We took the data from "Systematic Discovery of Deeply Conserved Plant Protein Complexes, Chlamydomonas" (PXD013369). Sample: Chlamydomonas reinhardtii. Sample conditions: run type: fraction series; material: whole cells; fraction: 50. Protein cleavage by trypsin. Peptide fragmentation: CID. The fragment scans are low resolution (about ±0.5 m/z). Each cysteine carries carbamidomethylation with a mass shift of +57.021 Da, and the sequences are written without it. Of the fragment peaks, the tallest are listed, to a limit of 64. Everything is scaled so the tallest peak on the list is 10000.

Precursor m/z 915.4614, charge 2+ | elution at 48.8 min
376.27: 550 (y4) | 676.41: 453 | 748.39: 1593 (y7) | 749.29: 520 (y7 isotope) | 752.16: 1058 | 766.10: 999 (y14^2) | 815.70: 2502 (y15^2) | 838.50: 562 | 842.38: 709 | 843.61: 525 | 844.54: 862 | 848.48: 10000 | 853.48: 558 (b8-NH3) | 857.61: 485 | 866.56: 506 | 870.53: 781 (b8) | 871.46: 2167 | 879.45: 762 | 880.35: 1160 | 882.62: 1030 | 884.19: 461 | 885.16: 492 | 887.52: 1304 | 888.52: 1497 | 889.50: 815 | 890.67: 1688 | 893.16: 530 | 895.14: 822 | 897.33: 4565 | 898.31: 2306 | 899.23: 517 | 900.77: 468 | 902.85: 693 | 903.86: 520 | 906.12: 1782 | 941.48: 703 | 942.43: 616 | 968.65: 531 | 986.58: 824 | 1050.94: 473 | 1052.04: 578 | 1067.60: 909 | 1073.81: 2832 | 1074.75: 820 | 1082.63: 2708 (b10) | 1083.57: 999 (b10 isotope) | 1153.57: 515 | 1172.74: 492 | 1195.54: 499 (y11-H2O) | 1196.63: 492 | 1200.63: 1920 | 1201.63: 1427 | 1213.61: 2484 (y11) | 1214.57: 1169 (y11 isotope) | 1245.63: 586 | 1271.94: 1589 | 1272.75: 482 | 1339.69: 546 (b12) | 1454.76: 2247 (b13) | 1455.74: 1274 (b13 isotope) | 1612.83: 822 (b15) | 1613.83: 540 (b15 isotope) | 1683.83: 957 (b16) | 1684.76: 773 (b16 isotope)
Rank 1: AEVFGIPRPDWADSAAK, 0.99
Mods: none
Formula: C83H124N22O25
Theoretical neutral mass: 1828.9108 Da
Precursor mass error: -1.4 ppm
Backbone bonds with an ion: 9 of 16
Protein: E1 ubiquitin-activating enzyme (CHLRE_09g386400v5, A8J1C1)
Protein positions: 774-790
Measured neutral mass: 1828.908 Da
Order not fixed by the main ion series: A1-E2, F4-I6, P7-R8, P9-D10, W11-A12, S14-A15